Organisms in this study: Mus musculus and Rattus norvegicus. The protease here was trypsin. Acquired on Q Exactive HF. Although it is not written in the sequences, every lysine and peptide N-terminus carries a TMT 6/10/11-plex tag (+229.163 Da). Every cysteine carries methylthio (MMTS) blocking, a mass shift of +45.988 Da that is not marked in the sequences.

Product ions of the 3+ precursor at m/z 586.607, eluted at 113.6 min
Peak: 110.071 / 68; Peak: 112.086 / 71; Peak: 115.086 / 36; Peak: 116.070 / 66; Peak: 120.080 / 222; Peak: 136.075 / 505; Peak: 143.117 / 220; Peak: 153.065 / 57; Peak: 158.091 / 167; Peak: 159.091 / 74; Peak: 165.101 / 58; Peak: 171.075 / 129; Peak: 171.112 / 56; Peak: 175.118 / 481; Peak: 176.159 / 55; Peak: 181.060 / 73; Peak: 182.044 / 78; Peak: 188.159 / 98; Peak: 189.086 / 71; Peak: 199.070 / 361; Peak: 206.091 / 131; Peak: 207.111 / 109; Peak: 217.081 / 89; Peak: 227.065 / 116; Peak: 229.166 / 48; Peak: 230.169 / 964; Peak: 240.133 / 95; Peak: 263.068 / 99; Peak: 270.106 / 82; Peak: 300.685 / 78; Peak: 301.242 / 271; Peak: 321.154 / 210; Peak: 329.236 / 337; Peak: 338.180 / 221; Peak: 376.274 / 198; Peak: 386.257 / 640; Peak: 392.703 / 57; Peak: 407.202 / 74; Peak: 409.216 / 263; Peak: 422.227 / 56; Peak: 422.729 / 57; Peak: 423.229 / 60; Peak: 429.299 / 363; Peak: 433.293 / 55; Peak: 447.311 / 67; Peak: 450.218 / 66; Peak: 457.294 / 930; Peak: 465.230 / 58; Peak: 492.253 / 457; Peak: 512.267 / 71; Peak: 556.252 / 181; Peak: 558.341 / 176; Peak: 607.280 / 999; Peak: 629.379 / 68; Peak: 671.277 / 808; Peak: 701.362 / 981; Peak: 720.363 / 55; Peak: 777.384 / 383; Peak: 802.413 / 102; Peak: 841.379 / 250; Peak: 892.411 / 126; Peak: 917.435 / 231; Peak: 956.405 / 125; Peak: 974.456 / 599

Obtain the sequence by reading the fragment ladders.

The precursor at m/z 586.607 with charge 3+ has a neutral mass of 1756.799 Da.

The y-ion series, read from the C-terminus, with a start of 19.018 (water plus a proton):
y1 175.118: +156.100 = R
y2 338.180: +163.062 = Y
y3 409.216: +71.036 = A
y4 556.252: +147.036 = M(+15.99)
y5 671.277: +115.025 = D
y7 841.379: +170.102 = a gap, perhaps A + V, or G + L/I
y8 956.405: +115.026 = D
Subtract the last y ion from the whole peptide (MH+): 801.40 = a gap (residues unknown)

b ladder from the N-terminus, baseline proton = 1.007:
b1 329.236: +328.229 = V with the terminal +229.16
b2 386.257: +57.021 = G
b3 457.294: +71.037 = A
b5 701.362: +244.068 = a gap, perhaps D + E
b6 802.413: +101.051 = T
b7 917.435: +115.022 = D
b8 974.456: +57.021 = G

Between the cleavages of b 974.456 and y 671.277, by the precursor mass: 113.08 = L/I

Reading, N- to C-terminus: VGA<244.068>TDGLDM[+15.9949]AYR (unresolved stretches are given as masses). Read L as L or I.

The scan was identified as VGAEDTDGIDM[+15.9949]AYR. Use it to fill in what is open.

ED weighs 244.070, for the gap of 244.068.
Calculated mass 1756.814 Da; observed 1756.799 Da.

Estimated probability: 0.99
Fragment ions: {"175.118": "y1", "338.180": "y2", "409.216": "y3", "556.252": "y4", "671.277": "y5", "841.379": "y7", "956.405": "y8", "329.236": "b1", "386.257": "b2", "457.294": "b3", "701.362": "b5", "802.413": "b6", "917.435": "b7", "974.456": "b8", "158.091": "y1-NH3", "321.154": "y2-NH3", "492.253": "y4-CH4SO", "607.280": "y5-CH4SO", "720.363": "y6-CH4SO", "777.384": "y7-CH4SO", "892.411": "y8-CH4SO", "301.242": "a1", "429.299": "a3", "143.117": "internal GI-CO", "171.112": "internal GI", "189.086": "internal DT-CO", "199.070": "internal DT-H2O", "217.081": "internal DT", "263.068": "internal DM[+15.9949]", "112.086": "R-NH3 immonium", "136.075": "Y immonium", "230.169": "whole tag"}